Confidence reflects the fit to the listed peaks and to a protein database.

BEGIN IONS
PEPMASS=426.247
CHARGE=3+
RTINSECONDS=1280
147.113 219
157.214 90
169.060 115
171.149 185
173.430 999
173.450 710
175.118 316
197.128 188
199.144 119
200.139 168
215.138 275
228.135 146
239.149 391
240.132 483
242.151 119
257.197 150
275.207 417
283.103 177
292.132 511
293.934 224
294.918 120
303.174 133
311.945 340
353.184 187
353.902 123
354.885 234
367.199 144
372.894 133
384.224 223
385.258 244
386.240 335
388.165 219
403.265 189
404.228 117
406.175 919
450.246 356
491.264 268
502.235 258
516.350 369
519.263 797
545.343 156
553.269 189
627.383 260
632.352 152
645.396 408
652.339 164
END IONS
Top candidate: M(+31.99)KNLLEIQKK
Probability: 90%
Runners-up: none close
Mods: dioxidation on M1; Chemical formula: C55H101N15O17S; Theoretical neutral mass: 1275.7221 Da; Matched intensity: 44%; From protein: Transcriptional regulator, SorC family (cggR, Q181U1); Protein positions: 1-10; Species: Clostridioides difficile
Fragment matches: 147.11 (y1); 257.20 (y2-H2O); 275.21 (y2); 292.13 (b2); 385.26 (y3-H2O); 386.24 (y3-NH3); 388.17 (b3-H2O); 403.27 (y3); 406.18 (b3); 491.26 (a4); 502.24 (b4-NH3); 516.35 (y4); 519.26 (b4); 627.38 (y5-H2O); 632.35 (b5); 645.40 (y5)

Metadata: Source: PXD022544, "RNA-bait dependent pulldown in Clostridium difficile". The sample derives from Clostridioides difficile 630. Sample details: strain: 630; material: cell lysate; extract: RNA-bait pull-down eluate (streptavidin beads). Digestion was done with trypsin. The instrument was Orbitrap Fusion, and the fragmentation method was HCD.